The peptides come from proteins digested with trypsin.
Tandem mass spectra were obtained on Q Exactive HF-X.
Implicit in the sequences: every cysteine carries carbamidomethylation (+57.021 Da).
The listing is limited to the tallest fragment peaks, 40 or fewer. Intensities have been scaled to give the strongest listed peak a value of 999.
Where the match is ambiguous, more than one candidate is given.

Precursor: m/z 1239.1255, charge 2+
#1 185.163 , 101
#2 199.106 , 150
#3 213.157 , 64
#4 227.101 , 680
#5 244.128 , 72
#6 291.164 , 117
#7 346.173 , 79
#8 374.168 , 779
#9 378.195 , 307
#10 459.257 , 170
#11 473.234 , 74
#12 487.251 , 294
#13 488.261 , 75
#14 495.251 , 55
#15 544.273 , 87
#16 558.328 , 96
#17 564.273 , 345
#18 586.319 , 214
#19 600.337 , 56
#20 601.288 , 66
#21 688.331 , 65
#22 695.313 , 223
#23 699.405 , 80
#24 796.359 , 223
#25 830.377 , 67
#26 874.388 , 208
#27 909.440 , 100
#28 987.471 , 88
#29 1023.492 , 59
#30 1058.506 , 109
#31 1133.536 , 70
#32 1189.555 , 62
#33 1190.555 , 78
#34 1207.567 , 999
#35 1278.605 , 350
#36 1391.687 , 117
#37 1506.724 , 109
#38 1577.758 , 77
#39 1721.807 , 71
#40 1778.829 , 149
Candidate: VLPEFLGGSADLAPSNLTMWSGSK (confidence 99%)
Modified residues: none; Precursor mass error: +2.3 ppm; Matched intensity: 83%; Backbone bonds with an ion: 16 of 23; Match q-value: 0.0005; Precursor neutral mass: 2476.236 Da; Residues whose order the peaks leave open: V1-L2, P3-F5, G8-S9, P14-S15, G22-K24
Annotation:
1207.567 → y11
374.168 → internal PEF
227.101 → internal PE
1278.605 → y12
564.273 → y5
378.195 → y4
487.251 → internal LPEF
695.313 → y6
796.359 → y7
586.319 → b5
199.106 → internal PE-28
1778.829 → y18
291.164 → y3
1391.687 → y13
1506.724 → y14
185.163 → a2
909.440 → y8
558.328 → a5
544.273 → internal PEFLG
699.405 → b6
1190.555 → y11-18 M+1
1577.758 → y15
1721.807 → y17
213.157 → b2
1189.555 → y11-18
1023.492 → y9